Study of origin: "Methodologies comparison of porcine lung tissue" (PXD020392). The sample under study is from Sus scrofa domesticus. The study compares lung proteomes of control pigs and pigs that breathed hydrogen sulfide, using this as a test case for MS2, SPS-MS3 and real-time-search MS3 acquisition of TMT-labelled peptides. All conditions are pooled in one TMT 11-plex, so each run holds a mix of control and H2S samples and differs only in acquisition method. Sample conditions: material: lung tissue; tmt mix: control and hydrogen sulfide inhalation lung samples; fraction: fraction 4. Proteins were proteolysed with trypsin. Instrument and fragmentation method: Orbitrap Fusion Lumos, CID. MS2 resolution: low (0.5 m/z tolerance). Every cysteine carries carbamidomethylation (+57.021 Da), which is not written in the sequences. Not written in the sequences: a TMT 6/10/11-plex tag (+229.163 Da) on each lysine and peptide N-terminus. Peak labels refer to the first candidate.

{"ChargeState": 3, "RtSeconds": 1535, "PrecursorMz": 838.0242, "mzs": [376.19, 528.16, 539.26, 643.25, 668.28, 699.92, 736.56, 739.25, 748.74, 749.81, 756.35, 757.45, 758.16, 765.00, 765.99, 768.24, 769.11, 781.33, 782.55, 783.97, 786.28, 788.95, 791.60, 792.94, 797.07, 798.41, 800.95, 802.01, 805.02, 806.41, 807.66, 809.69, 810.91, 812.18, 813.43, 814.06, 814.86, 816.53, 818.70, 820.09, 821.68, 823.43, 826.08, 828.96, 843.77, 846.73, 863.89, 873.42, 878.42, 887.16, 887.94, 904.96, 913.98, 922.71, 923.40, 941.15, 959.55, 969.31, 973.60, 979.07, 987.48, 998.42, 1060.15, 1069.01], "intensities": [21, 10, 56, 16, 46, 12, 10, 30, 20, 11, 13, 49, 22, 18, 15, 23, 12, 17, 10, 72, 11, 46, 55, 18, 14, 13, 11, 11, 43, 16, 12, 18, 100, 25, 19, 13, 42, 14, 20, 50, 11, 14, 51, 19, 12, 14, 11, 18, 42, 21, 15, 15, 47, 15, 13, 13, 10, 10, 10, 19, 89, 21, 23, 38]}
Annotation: y_1 +K 376.19, y_2 +Y 539.26, y_3 +E 668.28, y_4 +A 739.25, y_7 +GDS 998.42, b_7 2+ 528.16, b_9 2+ +DD 643.25, b_11 2+ +ND 758.16, b_12 2+ +G 786.28, b_13 2+ +D 843.77, b_14 2+ +S 887.16, b_15 2+ +A 922.71, b_16 2+ +E 987.48, b_17 2+ +Y 1069.01, b_11-H2O 2+ 748.74, b_14-H2O 2+ 878.42
Sequence: GHEEEEDDDNDGDSAEYK
Assignment confidence: very high
PTMs: only the fixed ones; Monoisotopic mass: 2511.0563 Da; Precursor mass error: -2.2 ppm; Cleavages seen: 9 of 17; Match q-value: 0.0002